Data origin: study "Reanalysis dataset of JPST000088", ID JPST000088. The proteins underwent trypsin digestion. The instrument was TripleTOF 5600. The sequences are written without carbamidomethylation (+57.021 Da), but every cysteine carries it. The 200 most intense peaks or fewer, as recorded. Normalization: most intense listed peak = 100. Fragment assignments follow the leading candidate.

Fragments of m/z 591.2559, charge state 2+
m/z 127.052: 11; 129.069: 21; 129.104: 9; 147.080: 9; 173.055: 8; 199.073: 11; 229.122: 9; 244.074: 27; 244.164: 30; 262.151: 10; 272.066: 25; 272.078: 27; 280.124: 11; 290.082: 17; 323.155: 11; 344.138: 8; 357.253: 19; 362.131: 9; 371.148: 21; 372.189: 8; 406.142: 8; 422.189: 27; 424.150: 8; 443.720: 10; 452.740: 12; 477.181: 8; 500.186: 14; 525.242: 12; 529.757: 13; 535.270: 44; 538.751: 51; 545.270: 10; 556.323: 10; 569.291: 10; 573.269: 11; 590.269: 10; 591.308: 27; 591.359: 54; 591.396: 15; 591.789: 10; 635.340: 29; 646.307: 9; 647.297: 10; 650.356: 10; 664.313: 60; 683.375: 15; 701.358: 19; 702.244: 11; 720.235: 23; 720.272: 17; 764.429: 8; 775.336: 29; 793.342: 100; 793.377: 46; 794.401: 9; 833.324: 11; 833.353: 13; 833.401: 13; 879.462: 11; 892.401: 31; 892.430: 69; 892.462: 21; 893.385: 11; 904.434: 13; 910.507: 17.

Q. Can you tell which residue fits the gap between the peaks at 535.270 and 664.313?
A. The residue mass of glutamate (E) is 129.043, which matches the gap of 129.043.

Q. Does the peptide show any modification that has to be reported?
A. No.

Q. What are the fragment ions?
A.
mz,ion
262.151,y2
422.189,y3
535.270,y4
664.313,y5
793.342,y6
892.430,y7
290.082,b2
646.307,y5-H2O
647.297,y5-NH3
775.336,y6-H2O
272.066,b2-H2O
371.148,b3-H2O
500.186,b4-H2O

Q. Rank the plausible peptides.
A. ECVEELCSR
Confidence: 90%

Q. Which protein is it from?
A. Growth arrest-specific protein 6 (GAS6, Q14393), residues 64 to 72.